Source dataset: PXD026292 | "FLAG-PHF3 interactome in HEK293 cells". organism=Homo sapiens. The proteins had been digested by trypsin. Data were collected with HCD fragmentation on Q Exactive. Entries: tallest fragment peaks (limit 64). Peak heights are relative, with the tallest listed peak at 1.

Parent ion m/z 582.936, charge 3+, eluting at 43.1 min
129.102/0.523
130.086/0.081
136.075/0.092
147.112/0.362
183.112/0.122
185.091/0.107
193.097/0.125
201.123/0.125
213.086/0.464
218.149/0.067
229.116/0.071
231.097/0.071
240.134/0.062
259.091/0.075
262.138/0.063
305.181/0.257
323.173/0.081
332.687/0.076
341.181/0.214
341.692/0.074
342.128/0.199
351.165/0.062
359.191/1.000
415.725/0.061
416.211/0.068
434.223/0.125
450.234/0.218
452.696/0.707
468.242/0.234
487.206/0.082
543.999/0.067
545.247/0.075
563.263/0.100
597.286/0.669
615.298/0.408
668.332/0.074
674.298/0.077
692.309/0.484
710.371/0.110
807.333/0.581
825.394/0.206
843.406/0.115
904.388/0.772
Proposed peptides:
1. EVKEEIDPDEEESAK [99%]
Modified residues: none; Elemental formula: C72H115N17O33; Theoretical neutral mass: 1745.7843 Da; Backbone bonds with an ion: 10 of 14; Taxon: Homo sapiens; Residues the ladder does not order: E1-V2, K3-E5, I6-D7
Ion assignments:
ion	m/z
y1-18	129.10
y1-17	130.09
y1	147.11
internal DP-28	185.09
a2	201.12
internal DP	213.09
y2	218.15
b2	229.12
internal EE-28	231.10
internal EE	259.09
y3	305.18
internal PDE	342.13
y4-18	416.21
y4	434.22
y8^2+	452.70
b4-18	468.24
y5-18	545.25
y5	563.26
b5-18	597.29
b5	615.30
y6-18	674.30
y6	692.31
b6-18	710.37
y7	807.33
b7-18	825.39
b7	843.41
y8	904.39